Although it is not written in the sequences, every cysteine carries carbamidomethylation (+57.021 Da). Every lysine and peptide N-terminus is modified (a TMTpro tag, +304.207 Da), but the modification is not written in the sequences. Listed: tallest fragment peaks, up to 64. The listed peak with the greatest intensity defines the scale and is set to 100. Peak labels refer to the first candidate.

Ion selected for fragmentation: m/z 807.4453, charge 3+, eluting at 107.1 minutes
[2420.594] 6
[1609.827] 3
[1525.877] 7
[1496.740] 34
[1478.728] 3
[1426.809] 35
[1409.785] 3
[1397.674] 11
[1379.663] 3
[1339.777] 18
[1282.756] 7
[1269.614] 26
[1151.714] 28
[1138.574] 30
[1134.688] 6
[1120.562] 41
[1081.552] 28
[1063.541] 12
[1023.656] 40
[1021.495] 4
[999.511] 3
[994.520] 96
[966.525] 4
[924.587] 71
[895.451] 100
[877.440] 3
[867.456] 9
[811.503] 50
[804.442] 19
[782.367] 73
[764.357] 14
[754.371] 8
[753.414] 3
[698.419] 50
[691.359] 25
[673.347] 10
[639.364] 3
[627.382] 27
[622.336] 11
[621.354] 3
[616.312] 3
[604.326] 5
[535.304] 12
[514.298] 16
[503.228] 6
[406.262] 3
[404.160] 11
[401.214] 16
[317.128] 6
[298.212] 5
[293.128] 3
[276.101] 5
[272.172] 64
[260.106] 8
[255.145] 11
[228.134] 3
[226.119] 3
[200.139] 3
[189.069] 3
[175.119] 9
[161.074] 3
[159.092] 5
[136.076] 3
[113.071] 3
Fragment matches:
175.119	y1
272.172	y2
401.214	y3
514.298	y4
627.382	y5
698.419	y6
811.503	y7
924.587	y8
1023.656	y9
1151.714	y10
1282.756	y11
1339.777	y12
1426.809	y13
1525.877	y14
406.262	b1
535.304	b2
622.336	b3
782.367	b4
895.451	b5
994.520	b6
1081.552	b7
1138.574	b8
1269.614	b9
1397.674	b10
1496.740	b11
1609.827	b12
255.145	y2-NH3
1134.688	y10-NH3
1409.785	y13-NH3
604.326	b3-H2O
764.357	b4-H2O
877.440	b5-H2O
1063.541	b7-H2O
1120.562	b8-H2O
1379.663	b10-H2O
1478.728	b11-H2O
754.371	a4
867.456	a5
966.525	a6
161.074	int GM-CO
189.069	int GM
200.139	int QV-CO
228.134	int QV
260.106	int MQ
276.101	int SGM
298.212	int LLA
317.128	int GMQ
404.160	int SGMQ
Candidate sequences:
  TESCLVSGMQVLLALLEPR [99%]
PTMs: only the fixed ones; Formula: C99[13C]7H183N25[15N]2O32S2; Monoisotopic mass: 2419.3139 Da; Share of listed intensity explained: 91%; Backbone bonds with an ion: 18 of 18; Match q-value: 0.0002; Residues whose order the peaks leave open: none

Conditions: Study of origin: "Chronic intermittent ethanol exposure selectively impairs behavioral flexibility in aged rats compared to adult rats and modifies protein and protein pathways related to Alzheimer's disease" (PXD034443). Organism of origin: Rattus norvegicus. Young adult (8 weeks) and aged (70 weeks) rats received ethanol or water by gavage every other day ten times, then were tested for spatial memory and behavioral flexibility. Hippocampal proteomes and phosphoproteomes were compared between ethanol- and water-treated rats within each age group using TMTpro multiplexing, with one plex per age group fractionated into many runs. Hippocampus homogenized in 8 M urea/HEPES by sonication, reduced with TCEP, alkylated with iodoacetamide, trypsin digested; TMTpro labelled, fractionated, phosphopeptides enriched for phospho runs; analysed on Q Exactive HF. Conditions of this sample: material: hippocampus; time: aged (70 weeks old at start); tmt mix: ethanol gavage and water gavage rats; fraction: 23. For digestion, trypsin was used. Note that the instrument was Q Exactive HF.